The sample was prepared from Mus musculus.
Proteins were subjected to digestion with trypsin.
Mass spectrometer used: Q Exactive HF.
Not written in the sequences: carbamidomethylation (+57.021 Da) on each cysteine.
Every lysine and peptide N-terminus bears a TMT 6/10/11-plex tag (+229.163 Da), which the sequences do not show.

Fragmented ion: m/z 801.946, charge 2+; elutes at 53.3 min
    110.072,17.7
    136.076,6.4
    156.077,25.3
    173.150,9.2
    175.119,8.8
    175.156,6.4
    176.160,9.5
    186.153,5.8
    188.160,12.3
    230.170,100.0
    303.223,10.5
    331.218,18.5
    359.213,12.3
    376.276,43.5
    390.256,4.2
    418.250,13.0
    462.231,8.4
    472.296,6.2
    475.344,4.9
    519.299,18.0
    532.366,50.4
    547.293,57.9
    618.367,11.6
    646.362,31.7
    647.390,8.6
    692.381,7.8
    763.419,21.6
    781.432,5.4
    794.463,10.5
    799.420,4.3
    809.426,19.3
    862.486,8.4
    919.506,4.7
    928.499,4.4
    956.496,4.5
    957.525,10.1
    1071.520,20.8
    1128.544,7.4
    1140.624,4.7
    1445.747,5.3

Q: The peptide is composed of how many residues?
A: The peptide has 10 residues.

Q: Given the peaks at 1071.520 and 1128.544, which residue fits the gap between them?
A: The gap is 57.024, which matches glycine (G), residue mass 57.021.

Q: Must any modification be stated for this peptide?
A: None.

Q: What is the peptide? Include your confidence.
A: TSEVYFDGVK
How sure: 99%
Lower-ranked matches: none

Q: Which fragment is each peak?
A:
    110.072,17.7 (n/a)
    136.076,6.4 (imm Y)
    156.077,25.3 (n/a)
    173.150,9.2 (n/a)
    175.119,8.8 (n/a)
    175.156,6.4 (n/a)
    176.160,9.5 (n/a)
    186.153,5.8 (n/a)
    188.160,12.3 (n/a)
    230.170,100.0 (whole tag)
    303.223,10.5 (a1)
    331.218,18.5 (b1)
    359.213,12.3 (n/a)
    376.276,43.5 (y1)
    390.256,4.2 (a2)
    418.250,13.0 (b2)
    462.231,8.4 (n/a)
    472.296,6.2 (n/a)
    475.344,4.9 (y2)
    519.299,18.0 (a3)
    532.366,50.4 (y3)
    547.293,57.9 (b3)
    618.367,11.6 (a4)
    646.362,31.7 (b4)
    647.390,8.6 (y4)
    692.381,7.8 (n/a)
    763.419,21.6 (n/a)
    781.432,5.4 (a5)
    794.463,10.5 (y5)
    799.420,4.3 (n/a)
    809.426,19.3 (b5)
    862.486,8.4 (n/a)
    919.506,4.7 (n/a)
    928.499,4.4 (a6)
    956.496,4.5 (b6)
    957.525,10.1 (y6)
    1071.520,20.8 (b7)
    1128.544,7.4 (b8)
    1140.624,4.7 (n/a)
    1445.747,5.3 (n/a)

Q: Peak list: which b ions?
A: b1, b2, b3, b4, b5, b6, b7 and b8.

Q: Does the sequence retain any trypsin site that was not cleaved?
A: Count: 0.

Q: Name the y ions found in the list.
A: y1, y2, y3, y4, y5 and y6.

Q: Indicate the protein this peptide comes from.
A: Very long-chain specific acyl-CoA dehydrogenase, mitochondrial (Acadvl, P50544), residues 308 to 317.